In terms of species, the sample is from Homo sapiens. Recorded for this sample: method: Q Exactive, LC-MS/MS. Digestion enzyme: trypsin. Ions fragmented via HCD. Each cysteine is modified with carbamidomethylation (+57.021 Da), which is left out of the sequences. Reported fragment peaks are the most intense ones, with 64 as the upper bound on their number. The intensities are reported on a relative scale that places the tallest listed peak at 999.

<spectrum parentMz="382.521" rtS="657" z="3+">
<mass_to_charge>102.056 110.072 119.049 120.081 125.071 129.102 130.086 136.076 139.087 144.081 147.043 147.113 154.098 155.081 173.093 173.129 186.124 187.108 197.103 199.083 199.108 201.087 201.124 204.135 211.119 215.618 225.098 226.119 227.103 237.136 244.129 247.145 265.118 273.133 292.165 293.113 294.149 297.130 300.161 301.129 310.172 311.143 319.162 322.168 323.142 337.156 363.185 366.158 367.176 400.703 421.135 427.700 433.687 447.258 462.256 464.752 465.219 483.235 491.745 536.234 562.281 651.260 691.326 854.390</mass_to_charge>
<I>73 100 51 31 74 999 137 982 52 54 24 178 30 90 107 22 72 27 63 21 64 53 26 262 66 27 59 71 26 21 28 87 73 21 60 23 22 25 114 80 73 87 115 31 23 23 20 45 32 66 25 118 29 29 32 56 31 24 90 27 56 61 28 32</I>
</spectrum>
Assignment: YKYEDKDGK (possible); alternatively YKYEDKN[Deamidated]GK (possible)
The evidence is split between these peptides.
Observed mass: 1144.541 Da
Peak identities for the leading candidate:
* 129.102 = y1-H2O
* 136.076 = immonium Y
* 204.135 = y2
* 147.113 = y1
* 130.086 = y1-NH3
* 427.700 = y7^2+
* 319.162 = y3
* 491.745 = y8^2+
* 102.056 = immonium E
* 186.124 = y2-H2O
* 292.165 = b2
* 562.281 = y5
* 854.390 = y7
* 447.258 = y4
* 691.326 = y6
* 187.108 = y2-NH3
* 215.618 = y4-NH3^2+
* 536.234 = int. KYED
* 483.235 = y8-NH3^2+
* 273.133 = y5-NH3^2+